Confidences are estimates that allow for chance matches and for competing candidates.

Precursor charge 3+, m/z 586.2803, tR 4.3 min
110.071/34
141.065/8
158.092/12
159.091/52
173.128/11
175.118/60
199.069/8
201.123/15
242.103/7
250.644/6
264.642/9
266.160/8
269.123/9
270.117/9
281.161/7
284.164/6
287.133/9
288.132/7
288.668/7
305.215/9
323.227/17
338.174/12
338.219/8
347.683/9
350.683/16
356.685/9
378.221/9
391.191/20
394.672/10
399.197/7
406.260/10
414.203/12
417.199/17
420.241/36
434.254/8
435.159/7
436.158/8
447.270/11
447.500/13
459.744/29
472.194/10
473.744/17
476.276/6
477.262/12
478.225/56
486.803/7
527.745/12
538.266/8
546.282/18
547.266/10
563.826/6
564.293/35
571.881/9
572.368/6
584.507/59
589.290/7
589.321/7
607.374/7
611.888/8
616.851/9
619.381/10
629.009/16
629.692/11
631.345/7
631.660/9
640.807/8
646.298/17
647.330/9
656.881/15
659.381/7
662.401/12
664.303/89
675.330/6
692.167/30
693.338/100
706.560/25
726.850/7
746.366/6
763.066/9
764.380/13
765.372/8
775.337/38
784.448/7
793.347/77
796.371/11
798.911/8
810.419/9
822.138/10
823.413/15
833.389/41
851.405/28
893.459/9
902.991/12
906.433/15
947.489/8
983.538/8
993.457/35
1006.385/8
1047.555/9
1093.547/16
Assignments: 175.118 y1, 391.191 y3, 478.225 y4, 664.303 y5, 793.347 y6, 906.433 y7, 993.457 y8, 420.241 b1, 477.262 b2, 564.293 b3, 693.338 b4, 764.380 b5, 851.405 b6, 1093.547 b8, 158.092 y1-NH3, 287.133 y2-NH3, 646.298 y5-H2O, 775.337 y6-H2O, 546.282 b3-H2O, 675.330 b4-H2O, 746.366 b5-H2O, 833.389 b6-H2O, 823.413 a6, 173.128 internal SL-CO, 201.123 internal SL, 159.091 W immonium, 305.215 cleaved tag
Interpretation: (+304.21)-DGSEASLEWSSER - near certain
Chemical formula: C67[13C]7H114N18[15N]2O29
Matched intensity: 51%
Cleavages seen: 11 of 12
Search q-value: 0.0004
Measured neutral mass: 1755.819 Da
Order not shown by the fragments: S11-E12

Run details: organism=Homo sapiens. Recorded for this sample: run type: fraction series; material: spinal cord tissue; extract: high-pH reversed-phase peptide fraction; fraction: 28. The digestion used trypsin. These are HCD spectra acquired on Orbitrap Astral.